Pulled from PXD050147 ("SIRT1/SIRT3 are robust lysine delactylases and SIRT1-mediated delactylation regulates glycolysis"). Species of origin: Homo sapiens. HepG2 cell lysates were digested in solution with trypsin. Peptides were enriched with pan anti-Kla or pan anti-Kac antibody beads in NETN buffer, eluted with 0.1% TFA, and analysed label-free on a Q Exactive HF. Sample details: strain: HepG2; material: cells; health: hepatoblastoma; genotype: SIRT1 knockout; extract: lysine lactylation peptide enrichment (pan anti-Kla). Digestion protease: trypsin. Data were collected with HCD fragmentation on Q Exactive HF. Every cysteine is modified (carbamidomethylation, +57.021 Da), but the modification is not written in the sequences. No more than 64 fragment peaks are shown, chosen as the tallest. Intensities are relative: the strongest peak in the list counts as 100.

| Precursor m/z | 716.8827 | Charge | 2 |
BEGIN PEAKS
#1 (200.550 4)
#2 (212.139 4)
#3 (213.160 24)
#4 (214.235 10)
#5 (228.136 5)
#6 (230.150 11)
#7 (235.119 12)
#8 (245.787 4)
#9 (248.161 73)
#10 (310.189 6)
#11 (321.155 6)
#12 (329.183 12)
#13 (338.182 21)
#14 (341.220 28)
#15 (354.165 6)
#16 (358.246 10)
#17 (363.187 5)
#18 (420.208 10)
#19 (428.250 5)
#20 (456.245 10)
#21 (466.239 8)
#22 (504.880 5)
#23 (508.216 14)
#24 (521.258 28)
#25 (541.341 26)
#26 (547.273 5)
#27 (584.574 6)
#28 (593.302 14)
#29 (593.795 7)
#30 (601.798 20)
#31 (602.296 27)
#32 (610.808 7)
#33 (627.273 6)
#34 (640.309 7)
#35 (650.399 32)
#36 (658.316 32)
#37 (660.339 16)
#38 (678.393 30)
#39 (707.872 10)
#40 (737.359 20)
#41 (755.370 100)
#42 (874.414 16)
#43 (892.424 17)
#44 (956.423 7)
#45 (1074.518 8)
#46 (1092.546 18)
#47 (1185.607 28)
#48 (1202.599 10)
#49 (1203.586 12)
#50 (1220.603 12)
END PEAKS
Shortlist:
  IVQK(lac)HPHTGDTK - 0.75
  another sequence or form - 0.25
Precursor neutral mass: 1431.751 Da
Fragment ions: 213.160 is b2, 228.136 is internal VQ, 230.150 is y2-H2O, 235.119 is internal HP, 248.161 is y2, 310.189 is internal K(lac)H-CO, 329.183 is internal QK(lac), 338.182 is internal K(lac)H, 341.220 is b3, 363.187 is y3, 420.208 is y4, 428.250 is internal VQK(lac), 466.239 is internal QK(lac)H, 508.216 is internal PHTGD, 521.258 is y5, 541.341 is b4, 593.302 is b10^2, 601.798 is y10-H2O^2, 602.296 is y10-NH3^2, 610.808 is y10^2, 640.309 is y6-H2O, 650.399 is a5, 658.316 is y6, 660.339 is y11^2, 678.393 is b5, 707.872 is p-H2O^2, 737.359 is y7-H2O, 755.370 is y7, 874.414 is y8-H2O, 892.424 is y8, 1092.546 is y9, 1185.607 is b10, 1202.599 is y10-H2O, 1203.586 is y10-NH3, 1220.603 is y10